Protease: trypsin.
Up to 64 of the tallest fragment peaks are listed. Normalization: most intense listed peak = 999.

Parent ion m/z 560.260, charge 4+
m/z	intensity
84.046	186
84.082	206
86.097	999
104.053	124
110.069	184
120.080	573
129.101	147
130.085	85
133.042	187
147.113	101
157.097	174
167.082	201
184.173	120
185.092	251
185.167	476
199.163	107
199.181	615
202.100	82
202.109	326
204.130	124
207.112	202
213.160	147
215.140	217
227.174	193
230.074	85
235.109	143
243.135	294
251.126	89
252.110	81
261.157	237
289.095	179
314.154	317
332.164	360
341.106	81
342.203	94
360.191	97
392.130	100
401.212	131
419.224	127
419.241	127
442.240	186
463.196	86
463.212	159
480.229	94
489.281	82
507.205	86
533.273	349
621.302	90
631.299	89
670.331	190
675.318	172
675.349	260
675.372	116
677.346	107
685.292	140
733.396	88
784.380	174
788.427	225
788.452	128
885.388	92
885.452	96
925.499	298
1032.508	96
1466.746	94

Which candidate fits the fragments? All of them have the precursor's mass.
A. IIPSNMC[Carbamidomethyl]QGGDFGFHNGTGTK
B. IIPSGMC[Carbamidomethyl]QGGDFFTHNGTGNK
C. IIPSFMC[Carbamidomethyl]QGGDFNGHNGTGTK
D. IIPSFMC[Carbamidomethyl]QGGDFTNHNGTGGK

D

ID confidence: secure
Fragment annotation:
Q-NH3 immonium: 84.046
K-NH3 immonium: 84.082
L/I immonium: 86.097
M immonium: 104.053
H immonium: 110.069
F immonium: 120.080
y1-H2O: 129.101
y1-NH3: 130.085
C(cam) immonium: 133.042
y1: 147.113
a2: 199.181
y2: 204.130
b2: 227.174
internal GGD: 230.074
y3: 261.157
internal PSF-H2O: 314.154
internal PSF: 332.164
y5-H2O: 401.212
y5: 419.224
internal PSFM: 463.196
y6: 533.273
y13^2: 631.299
y7: 670.331
y8: 784.380
y9: 885.388
y10: 1032.508